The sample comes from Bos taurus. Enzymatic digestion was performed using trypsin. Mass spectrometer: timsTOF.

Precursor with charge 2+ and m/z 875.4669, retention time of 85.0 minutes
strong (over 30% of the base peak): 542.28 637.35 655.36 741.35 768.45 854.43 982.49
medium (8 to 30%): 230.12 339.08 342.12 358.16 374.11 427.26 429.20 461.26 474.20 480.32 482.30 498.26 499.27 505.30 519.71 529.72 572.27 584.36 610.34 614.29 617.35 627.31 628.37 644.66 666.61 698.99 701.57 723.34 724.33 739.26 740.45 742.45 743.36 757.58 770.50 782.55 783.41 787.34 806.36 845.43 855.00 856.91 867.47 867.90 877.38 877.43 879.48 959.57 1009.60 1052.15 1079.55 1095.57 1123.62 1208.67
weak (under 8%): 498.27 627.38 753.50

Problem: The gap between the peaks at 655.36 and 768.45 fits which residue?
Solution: The gap amounts to 113.09; the matching residue is leucine or isoleucine (L/I) at residue mass 113.08.

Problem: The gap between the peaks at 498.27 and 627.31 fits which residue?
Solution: Gap: 129.04 | Match: glutamate (E) | Residue mass: 129.04

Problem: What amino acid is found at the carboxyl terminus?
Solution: The residue is arginine (R).

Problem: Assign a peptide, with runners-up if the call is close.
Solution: LALDELLQLNEPEPR (confident)

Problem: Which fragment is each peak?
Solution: y8 = 982.49, y7 = 854.43, b7 = 768.45, y6 = 741.35, b6 = 655.36, b5 = 542.28, b6-H2O = 637.35, y9 = 1095.57, y13++ = 783.41, y5 = 627.31, int ALDE = 429.20, b8-NH3 = 879.48, y6-H2O = 723.34, a7 = 740.45, y6-NH3 = 724.33, b10 = 1123.62, b9 = 1009.60, int LDE = 358.16, y10 = 1208.67, y4 = 498.27

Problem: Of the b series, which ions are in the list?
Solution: b5, b6, b7, b9 and b10.

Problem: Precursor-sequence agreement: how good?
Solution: -6.6 ppm, based on a calculated m/z of 875.4727.

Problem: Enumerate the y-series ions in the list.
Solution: y4, y5, y6, y7, y8, y9, y10 and y13.

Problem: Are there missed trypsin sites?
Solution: There are none.